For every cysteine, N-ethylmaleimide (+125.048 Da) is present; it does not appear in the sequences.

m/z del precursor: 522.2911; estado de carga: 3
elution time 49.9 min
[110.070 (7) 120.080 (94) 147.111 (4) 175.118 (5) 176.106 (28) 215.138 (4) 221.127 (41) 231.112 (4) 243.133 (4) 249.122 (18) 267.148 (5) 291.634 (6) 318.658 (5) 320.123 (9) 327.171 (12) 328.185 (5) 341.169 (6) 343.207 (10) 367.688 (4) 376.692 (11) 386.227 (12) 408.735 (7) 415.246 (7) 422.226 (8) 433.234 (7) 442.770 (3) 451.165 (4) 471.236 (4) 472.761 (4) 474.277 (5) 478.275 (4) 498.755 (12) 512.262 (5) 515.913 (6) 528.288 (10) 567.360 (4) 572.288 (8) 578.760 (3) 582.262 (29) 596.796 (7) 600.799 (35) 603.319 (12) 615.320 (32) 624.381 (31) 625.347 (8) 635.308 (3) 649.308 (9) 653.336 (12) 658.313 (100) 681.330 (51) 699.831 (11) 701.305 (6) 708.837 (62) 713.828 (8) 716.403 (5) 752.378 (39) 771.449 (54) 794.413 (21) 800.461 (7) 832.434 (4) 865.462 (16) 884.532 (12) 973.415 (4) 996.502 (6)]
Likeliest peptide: [-17.0265]-QREGQVLFGGHLLK
Estimated confidence: high
Formula: C71H113N21O19
Mass error: -0.4 ppm
Cleavages seen: 8 of 13
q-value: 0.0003
Observed mass: 1563.851 Da
Order taken from the database: Q1-Q5, G10-H11
Fragment assignments: immonium F (120.080), y(7)+ (771.449), b(6)+ (681.330), y(6)+ (624.381), b(5)+ (582.262), b(7)+ (794.413), b(12)++ (653.336), y(8)+ (884.532), y(7)++ (386.227), b(11)++ (596.796), immonium H (110.070), b(5)++ (291.634), b(6)++ (341.169), y(1)+ (147.111), y(5)+ (567.360), y(8)++ (442.770)
Apparently also in the isolation window: FTDGFMLHSGQPAR (3+, m/z 521.92): y(1)+ (175.118), b(2)+ (249.122), y(3)+ (343.207), y(5)+ (528.288), y(6)+ (615.320), y(7)+ (752.378), y(8)+ (865.462), y(9)+ (996.502)

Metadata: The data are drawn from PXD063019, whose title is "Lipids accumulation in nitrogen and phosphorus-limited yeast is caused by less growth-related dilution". Species listed for the study: Yarrowia lipolytica and Rhodotorula toruloides. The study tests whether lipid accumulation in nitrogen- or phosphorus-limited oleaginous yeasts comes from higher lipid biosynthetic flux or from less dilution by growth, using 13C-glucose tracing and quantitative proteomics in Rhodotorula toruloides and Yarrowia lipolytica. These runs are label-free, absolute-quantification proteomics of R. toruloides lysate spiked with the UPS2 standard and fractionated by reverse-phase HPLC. Recorded for this sample: strain: IFO0880; material: cells; method: label-free data-dependent acquisition, Orbitrap Fusion Lumos. Enzyme used for proteolysis: trypsin. The data were collected using HCD fragmentation.